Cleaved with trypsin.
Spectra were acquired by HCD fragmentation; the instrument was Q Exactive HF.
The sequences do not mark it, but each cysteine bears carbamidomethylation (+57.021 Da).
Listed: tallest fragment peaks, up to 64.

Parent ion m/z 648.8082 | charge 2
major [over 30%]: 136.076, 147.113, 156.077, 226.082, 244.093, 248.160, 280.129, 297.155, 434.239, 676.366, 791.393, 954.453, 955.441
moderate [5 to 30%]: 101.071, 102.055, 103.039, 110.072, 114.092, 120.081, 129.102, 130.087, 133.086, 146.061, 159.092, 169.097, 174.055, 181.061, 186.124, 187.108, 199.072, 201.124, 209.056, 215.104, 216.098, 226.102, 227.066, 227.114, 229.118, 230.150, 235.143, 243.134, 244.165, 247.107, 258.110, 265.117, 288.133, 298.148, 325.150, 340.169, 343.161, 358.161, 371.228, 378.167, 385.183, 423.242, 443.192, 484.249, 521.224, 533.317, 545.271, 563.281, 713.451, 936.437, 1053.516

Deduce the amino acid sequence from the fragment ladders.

Since the precursor at m/z 648.8082 has charge 2+, its neutral mass is 1295.602 Da.

From the C-terminus, the y series, with water plus one proton (19.018) as its origin:
y1 147.113: +128.095 = K
y2 248.160: +101.047 = T
y3 434.239: +186.079 = W
y4 563.281: +129.042 = E
y5 676.366: +113.085 = L/I
y6 791.393: +115.027 = D
y7 954.453: +163.060 = Y
y8 1053.516: +99.063 = V
Gap between the last y ion and the whole peptide (MH+): 243.09 = a gap that fits D + Q, or E + N, or G + W (order open)

Stepping through the b ions from the N-terminus, beginning from a proton (1.007):
b2 244.093: +243.086 = a gap that fits D + Q, or E + N, or G + W (order open)
b3 343.161: +99.068 = V

The steps fix <243.086>VYDLEWTK, where a mass stands for residues that they leave open. L = Leu or Ile.

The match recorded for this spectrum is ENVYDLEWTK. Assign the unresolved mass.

243.086 = EN (calculated 243.086)
Calculated mass 1295.603 Da; observed 1295.602 Da.

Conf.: very high
Annotated peaks: a1 (102.055), y1-H2O (129.102), y1-NH3 (130.087), imm Y (136.076), y1 (147.113), imm W (159.092), internal DL-CO (201.124), a2 (216.098), b2-H2O (226.082), b2-NH3 (227.066), internal DL (229.118), y2-H2O (230.150), internal LE (243.134), b2 (244.093), y2 (248.160), internal WT (288.133), b3-H2O (325.150), b3 (343.161), internal DLE (358.161), internal VYD (378.167), y3 (434.239), internal YDLE (521.224), y4-H2O (545.271), y4 (563.281), y5 (676.366), y6 (791.393), y7-H2O (936.437), y7 (954.453), y8 (1053.516)